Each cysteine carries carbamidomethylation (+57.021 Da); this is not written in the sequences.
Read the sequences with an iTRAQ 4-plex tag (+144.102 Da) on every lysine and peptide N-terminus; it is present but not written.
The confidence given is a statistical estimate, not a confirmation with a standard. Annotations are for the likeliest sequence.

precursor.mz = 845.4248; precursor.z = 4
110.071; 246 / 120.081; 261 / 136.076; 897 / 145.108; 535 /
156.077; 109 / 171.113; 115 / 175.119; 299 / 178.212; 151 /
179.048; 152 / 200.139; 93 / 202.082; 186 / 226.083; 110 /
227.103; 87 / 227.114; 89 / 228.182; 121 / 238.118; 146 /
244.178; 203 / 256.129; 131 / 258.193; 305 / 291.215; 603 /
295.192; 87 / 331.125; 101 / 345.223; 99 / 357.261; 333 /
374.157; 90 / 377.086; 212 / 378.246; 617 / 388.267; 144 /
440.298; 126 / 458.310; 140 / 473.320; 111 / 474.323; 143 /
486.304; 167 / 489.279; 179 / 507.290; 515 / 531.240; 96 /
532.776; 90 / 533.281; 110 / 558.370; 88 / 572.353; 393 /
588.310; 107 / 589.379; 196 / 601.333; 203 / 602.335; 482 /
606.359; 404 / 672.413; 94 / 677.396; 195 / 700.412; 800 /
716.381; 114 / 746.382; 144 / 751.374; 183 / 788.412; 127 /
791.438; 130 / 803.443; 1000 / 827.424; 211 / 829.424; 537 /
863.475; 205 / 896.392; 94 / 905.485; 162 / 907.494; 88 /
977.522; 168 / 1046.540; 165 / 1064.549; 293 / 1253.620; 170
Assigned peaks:
120.08	imm. F
136.08	imm. Y
145.11	tag ion
171.11	GL internal
202.08	NS internal
238.12	PTG-H2O internal
244.18	b1
256.13	PTG internal
291.22	y1
331.13	SEN internal
357.26	b2
378.25	y2
440.30	b3-H2O
458.31	b3
489.28	y3-H2O
507.29	y3
572.35	b4
606.36	y4
672.41	a5
677.40	y5
700.41	b5
791.44	y6
863.48	b6
905.49	y7
977.52	b7
1046.54	b8-H2O
1064.55	b8
1253.62	y10
Putative peptide: VITNQYNSPTGLYSSENISNFNNAVESK (99%)
Modifications: only the fixed ones
Elemental formula: C141[13C]6H228N38[15N]2O51
Calculated mass: 3377.6619 Da
Precursor mass error: +2.4 ppm
Explained intensity: 55%
Protein: PDZ and LIM domain protein 1 (Pdlim1, O70400)
Position in protein: 137-164

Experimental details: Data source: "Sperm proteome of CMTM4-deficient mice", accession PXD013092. The sample comes from Mus musculus. Conditions of this sample: material: sperm; itraq mix: Cmtm4 knockout and wild type. Protease for the digest: trypsin. Acquired on Q Exactive.